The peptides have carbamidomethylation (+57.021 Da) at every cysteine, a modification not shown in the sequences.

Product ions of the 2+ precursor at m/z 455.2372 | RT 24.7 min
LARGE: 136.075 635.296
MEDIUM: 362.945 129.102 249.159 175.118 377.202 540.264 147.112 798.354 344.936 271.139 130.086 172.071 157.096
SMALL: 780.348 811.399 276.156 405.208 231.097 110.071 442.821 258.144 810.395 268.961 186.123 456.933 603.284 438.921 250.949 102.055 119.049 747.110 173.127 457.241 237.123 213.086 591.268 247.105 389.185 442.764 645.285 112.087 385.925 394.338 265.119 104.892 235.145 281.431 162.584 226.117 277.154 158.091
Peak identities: 102.055: Imm-E; 129.102: a2; 130.086: y1-NH3; 136.075: Imm-Y; 147.112: y1; 157.096: b2; 172.071: int GN; 213.086: int TE-H2O; 231.097: int TE; 237.123: int YT-CO; 247.105: int YT-H2O; 258.144: y2-H2O; 265.119: int YT; 271.139: b3; 276.156: y2; 377.202: y3; 540.264: y4; 810.395: y7
Proposed peptide: VGNVYTEK
Estimated confidence: 99%
Mods: none
Molecular formula: C40H64N10O14
Explained intensity: 50%
Bonds covered: 7 of 7
Protein: Galactokinase (galK, A0AA87NSD9)
Location: 378-385
Precursor neutral mass: 908.460 Da

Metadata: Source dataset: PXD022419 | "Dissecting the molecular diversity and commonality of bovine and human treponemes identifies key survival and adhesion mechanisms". Sample conditions: material: cell pellet. Cleavage enzyme: trypsin. These spectra were measured on Q Exactive.